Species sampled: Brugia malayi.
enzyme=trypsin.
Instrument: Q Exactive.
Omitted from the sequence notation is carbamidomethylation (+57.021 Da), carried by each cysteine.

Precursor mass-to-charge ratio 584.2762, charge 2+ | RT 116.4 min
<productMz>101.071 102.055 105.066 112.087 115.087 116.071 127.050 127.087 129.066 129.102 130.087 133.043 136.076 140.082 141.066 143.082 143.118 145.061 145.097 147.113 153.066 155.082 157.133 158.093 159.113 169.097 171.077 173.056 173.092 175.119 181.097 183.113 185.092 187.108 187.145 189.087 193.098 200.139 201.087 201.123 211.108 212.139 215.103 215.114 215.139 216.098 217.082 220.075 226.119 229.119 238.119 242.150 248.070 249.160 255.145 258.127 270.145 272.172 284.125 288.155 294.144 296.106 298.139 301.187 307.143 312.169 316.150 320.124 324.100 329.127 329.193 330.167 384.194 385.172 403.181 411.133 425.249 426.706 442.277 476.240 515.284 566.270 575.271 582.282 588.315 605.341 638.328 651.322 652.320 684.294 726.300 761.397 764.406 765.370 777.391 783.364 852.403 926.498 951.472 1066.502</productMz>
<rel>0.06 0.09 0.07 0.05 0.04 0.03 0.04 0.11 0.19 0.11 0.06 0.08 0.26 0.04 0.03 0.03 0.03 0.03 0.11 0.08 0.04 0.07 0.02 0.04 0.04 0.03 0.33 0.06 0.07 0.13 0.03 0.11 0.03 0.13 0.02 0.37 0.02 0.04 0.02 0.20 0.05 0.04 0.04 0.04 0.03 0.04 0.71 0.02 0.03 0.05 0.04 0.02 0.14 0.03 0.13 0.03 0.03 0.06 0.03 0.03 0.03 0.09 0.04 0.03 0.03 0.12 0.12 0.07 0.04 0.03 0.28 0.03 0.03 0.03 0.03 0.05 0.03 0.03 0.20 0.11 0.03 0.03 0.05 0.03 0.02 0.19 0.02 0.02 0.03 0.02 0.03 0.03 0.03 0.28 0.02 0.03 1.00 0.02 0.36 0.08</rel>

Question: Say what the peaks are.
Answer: 112.087 = immonium R-NH3 | 127.087 = int(GP-CO) | 133.043 = immonium C(cam) | 136.076 = immonium Y | 155.082 = int(GP) | 158.093 = y1-NH3 | 159.113 = int(VS-CO) | 169.097 = int(VS-H2O) | 175.119 = y1 | 187.108 = int(VS) | 189.087 = a2 | 215.103 = int(DV) | 217.082 = b2 | 220.075 = int(SC-CO) | 248.070 = int(SC) | 255.145 = y2-NH3 | 272.172 = y2 | 288.155 = a3 | 296.106 = int(CY-CO) | 298.139 = b3-H2O | 312.169 = y3-NH3 | 316.150 = b3 | 324.100 = int(CY) | 329.193 = y3 | 385.172 = b4-H2O | 403.181 = b4 | 411.133 = int(SCY) | 425.249 = y4-NH3 | 426.706 = y7^2+ | 442.277 = y4 | 476.240 = y8^2+ | 575.271 = p-H2O^2+ | 588.315 = y5-NH3 | 605.341 = y5 | 765.370 = y6 | 852.403 = y7 | 951.472 = y8 | 1066.502 = y9

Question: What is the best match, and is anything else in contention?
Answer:
  TDVSCYLGPR 99%

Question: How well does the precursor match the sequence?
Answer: By calculation the m/z is 584.2768, which means an error of -1.0 ppm.

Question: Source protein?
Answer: Bm12715 (Bm12715, A0A1I9GBR3), residues 113 to 122 (not unique: other genes encoding it, 1).